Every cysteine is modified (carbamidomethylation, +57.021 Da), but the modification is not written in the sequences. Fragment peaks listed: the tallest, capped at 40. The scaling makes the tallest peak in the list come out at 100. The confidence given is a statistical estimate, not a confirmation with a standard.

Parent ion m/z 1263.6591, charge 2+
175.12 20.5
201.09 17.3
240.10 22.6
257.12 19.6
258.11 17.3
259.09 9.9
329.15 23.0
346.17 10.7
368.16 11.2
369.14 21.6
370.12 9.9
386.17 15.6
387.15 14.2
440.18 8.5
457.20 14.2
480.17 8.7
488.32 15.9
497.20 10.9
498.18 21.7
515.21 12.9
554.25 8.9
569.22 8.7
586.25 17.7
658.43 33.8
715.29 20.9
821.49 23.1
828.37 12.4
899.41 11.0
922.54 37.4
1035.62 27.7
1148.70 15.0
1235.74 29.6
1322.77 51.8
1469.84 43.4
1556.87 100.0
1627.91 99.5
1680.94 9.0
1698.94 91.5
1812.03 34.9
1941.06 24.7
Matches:
1. AEQQEELAASFSSLLTYGLSLIR, 0.99
Formula: C112H180N28O38
Explained intensity: 93%
Cleavages seen: 18 of 22
Protein: Protein unc-13 homolog D (UNC13D, Q70J99)
Location: 389-411
Observed mass: 2525.304 Da
Peak identities: 1556.87 -> y_14, 1627.91 -> y_15, 1698.94 -> y_16, 1322.77 -> y_12, 1469.84 -> y_13, 922.54 -> y_8, 1812.03 -> y_17, 658.43 -> y_6, 1235.74 -> y_11, 1035.62 -> y_9, 1941.06 -> y_18, 821.49 -> y_7, 329.15 -> b_3, 240.10 -> int(EQ-H2O), 369.14 -> int(QEE-H2O), 715.29 -> b_6, 175.12 -> y_1, 257.12 -> int(QQ), 586.25 -> b_5, 258.11 -> int(EQ), 201.09 -> b_2, 488.32 -> y_4, 386.17 -> int(EQQ), 1148.70 -> y_10, 387.15 -> int(QEE), 457.20 -> b_4, 515.21 -> int(EQQE), 828.37 -> b_7, 368.16 -> int(EQQ-H2O), 899.41 -> b_8, 259.09 -> int(EE), 1680.94 -> y_16-H2O, 569.22 -> b_5-NH3, 440.18 -> b_4-NH3

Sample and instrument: The sample was obtained from Homo sapiens. Conditions of this sample: clinical group: histologically normal; time: adult; material: monocytes; extract: basic reversed-phase peptide fractionation; method: basic reversed-phase fractionation, LTQ Orbitrap Elite; fraction: 06. Digested with trypsin. Ions fragmented via HCD.